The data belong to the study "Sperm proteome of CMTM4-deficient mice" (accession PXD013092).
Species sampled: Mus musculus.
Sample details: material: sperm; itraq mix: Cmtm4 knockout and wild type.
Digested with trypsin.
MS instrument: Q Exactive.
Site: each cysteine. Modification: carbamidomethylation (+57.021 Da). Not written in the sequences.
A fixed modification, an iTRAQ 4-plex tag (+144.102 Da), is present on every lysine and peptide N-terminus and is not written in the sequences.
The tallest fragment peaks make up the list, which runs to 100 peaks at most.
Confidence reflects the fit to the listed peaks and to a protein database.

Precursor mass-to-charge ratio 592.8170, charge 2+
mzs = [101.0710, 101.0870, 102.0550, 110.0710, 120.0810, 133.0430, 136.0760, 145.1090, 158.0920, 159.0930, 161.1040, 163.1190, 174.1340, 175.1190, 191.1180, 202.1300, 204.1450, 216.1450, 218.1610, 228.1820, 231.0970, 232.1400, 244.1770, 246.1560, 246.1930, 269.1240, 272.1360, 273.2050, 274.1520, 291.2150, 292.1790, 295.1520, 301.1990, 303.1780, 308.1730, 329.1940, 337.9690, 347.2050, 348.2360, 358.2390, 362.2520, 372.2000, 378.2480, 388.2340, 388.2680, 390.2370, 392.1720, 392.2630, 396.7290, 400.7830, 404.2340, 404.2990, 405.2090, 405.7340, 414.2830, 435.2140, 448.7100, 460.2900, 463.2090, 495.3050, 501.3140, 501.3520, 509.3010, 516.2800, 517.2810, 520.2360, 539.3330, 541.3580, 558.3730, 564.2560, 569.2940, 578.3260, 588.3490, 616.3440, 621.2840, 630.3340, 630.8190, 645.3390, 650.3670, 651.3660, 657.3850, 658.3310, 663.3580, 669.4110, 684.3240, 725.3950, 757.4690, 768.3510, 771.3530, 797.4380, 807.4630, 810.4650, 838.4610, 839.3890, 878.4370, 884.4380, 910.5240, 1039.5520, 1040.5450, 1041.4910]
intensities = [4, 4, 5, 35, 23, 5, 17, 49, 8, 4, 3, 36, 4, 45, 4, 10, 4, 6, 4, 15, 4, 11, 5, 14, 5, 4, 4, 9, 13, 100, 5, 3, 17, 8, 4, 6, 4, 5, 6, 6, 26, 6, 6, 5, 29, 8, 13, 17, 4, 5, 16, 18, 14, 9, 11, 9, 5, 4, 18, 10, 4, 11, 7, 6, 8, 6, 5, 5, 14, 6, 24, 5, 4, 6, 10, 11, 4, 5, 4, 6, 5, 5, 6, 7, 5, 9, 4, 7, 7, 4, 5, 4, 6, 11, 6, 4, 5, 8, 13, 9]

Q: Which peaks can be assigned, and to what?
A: 175.1190 y1 +R | 569.2940 y4 +AWH | 684.3240 y5 +N[+0.9840] | 771.3530 y6 +S | 884.4380 y7 +L | 202.1300 b1 +G | 301.1990 b2 +V | 414.2830 b3 +L | 501.3140 b4 +S | 616.3440 b5 +N[+0.9840] | 158.0920 y1-NH3 | 295.1520 y2-NH3 | 174.1340 a1 | 273.2050 a2 | 588.3490 a5 | 110.0710 imm H | 159.0930 imm W | 145.1090 tag ion

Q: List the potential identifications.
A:
1) GVLSN[+0.9840]AWHR	very high, 99%